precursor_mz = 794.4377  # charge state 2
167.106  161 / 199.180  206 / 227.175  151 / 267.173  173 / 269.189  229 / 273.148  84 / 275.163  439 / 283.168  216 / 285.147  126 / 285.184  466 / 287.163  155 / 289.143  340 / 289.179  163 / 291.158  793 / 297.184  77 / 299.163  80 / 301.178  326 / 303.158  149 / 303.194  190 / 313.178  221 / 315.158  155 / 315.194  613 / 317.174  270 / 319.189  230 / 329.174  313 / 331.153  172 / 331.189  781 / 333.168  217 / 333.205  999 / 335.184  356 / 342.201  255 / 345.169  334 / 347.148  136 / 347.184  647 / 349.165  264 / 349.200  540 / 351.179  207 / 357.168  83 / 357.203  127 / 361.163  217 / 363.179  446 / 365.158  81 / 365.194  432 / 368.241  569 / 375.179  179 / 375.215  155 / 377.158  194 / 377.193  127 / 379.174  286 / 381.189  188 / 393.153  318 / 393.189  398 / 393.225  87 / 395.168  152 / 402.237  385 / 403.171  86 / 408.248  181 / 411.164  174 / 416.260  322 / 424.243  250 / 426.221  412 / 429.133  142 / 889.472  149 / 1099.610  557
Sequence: LIDFPLSSLAN(deam)AGIR (55%)
Observed mass: 1586.861 Da
Peaks accounted for:
- 199.180: a2
- 227.175: b2
- 342.201: b3
- 416.260: y4
- 889.472: y9
- 1099.610: y11

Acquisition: Ancient human dental calculus from archaeological individuals of the Eurasian steppe was analysed by shotgun proteomics to detect dietary proteins, especially milk proteins, as evidence of dairying. This deposit adds raw data for several individuals plus the extraction blanks processed alongside them. Recorded for this sample: organism: Homo sapiens; material: dental calculus. The sample was digested using trypsin. Fragmentation was carried out by HCD, with Q Exactive HF as the instrument.